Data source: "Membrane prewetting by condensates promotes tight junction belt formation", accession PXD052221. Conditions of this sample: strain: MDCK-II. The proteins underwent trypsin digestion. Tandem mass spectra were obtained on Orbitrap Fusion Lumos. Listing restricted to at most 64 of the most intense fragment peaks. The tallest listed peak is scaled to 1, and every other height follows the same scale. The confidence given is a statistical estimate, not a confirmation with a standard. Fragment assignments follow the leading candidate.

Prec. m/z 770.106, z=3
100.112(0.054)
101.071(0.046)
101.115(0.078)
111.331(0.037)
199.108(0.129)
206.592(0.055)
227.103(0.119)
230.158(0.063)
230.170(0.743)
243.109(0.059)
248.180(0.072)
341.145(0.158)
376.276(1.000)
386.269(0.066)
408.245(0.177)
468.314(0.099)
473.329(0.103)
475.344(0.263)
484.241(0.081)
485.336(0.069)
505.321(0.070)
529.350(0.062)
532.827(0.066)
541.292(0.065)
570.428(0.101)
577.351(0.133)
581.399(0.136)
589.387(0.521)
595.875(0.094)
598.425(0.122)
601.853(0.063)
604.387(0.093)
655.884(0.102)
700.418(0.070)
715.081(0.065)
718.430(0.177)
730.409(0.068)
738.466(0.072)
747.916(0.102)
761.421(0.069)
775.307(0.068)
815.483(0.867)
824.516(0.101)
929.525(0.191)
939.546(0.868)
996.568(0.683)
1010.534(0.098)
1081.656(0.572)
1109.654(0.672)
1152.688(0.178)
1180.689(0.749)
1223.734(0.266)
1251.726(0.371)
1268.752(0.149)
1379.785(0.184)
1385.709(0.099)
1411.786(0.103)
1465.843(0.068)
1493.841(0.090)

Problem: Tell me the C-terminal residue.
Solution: K, lysine.

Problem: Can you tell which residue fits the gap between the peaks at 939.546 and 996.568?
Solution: That is a gap of 57.022, so it matches glycine (G) (residue mass 57.021).

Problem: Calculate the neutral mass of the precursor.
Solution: Taking the proton mass 1.00728 off the m/z and then multiplying by 3 gives 2307.296 Da.

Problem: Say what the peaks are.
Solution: imm. Q (101.071); int. PE-CO (199.108); int. PE (227.103); cleaved tag (230.170); int. QN (243.109); int. NPE (341.145); y1+ (376.276); b1+ (386.269); y5++ (408.245); b2-NH3+ (468.314); y2+ (475.344); b2+ (485.336); a3+ (570.428); b3-NH3+ (581.399); y3+ (589.387); b3+ (598.425); y4-H2O+ (700.418); y4+ (718.430); y5+ (815.483); b5+ (824.516); y6+ (929.525); b6+ (939.546); b7+ (996.568); a8+ (1081.656); b8+ (1109.654); a9+ (1152.688); b9+ (1180.689); a10+ (1223.734); b10+ (1251.726); b11+ (1379.785)

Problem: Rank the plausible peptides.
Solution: (+229.16)-RVIPEDGLAAQNPENVK(+229.16)
Match confidence: 99%
Runners-up: -

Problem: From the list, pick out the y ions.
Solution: y1, y2, y3, y4, y5 and y6.

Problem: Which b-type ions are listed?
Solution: b1, b2, b3, b5, b6, b7, b8, b9, b10 and b11.

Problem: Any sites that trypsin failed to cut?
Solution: Yes, 1: after R1.